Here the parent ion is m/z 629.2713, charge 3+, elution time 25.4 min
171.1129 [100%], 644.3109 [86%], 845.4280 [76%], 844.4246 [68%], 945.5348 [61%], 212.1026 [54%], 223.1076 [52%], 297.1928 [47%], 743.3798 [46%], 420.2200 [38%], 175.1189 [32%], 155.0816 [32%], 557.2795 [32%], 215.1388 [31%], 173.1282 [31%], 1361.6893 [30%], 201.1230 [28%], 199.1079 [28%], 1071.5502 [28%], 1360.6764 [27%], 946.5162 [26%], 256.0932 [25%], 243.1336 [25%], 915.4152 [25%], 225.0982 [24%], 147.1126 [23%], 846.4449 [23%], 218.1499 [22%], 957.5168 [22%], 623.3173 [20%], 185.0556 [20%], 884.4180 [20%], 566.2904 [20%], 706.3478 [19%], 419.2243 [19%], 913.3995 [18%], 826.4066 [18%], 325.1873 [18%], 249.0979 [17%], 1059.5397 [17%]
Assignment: LSDEHASDFNM[+15.9949]GFNSAK
Conf.: strong
Monoisotopic mass: 1884.7948 Da; Mass error: -1.5 ppm; Matched intensity: 14%; Bonds covered: 6 of 16; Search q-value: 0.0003; Protein: Heat shock protein 60 (MMYC01_201385, A0A175WCI9); Protein positions: 497-513; Organism: Madurella mycetomatis
Explained peaks:
a2 173.13
b2 201.12
y1 147.11
y2 218.15
y6 623.32
y5 566.29
y7-CH4SO 706.35
y4 419.22
Probable co-eluting peptide: TPPGGISTTNLTVSHSASR/3 at m/z 628.33, with y1 175.12, b2 199.11, y4 420.22, y5 557.28, y6 644.31, y7 743.38, y8 844.42, y10 1071.55, y13 1360.68

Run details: Taxon: Madurella mycetomatis. Sample details: strain: MM55; material: mycelia; treatment: iron limitation; time: 7 days; medium: iron-deplete yeast nitrogen base with glucose and glutamine, pH 6.5; extract: SDS lysate, FASP tryptic digest. enzyme=trypsin. How were the spectra acquired? On Q Exactive, using HCD.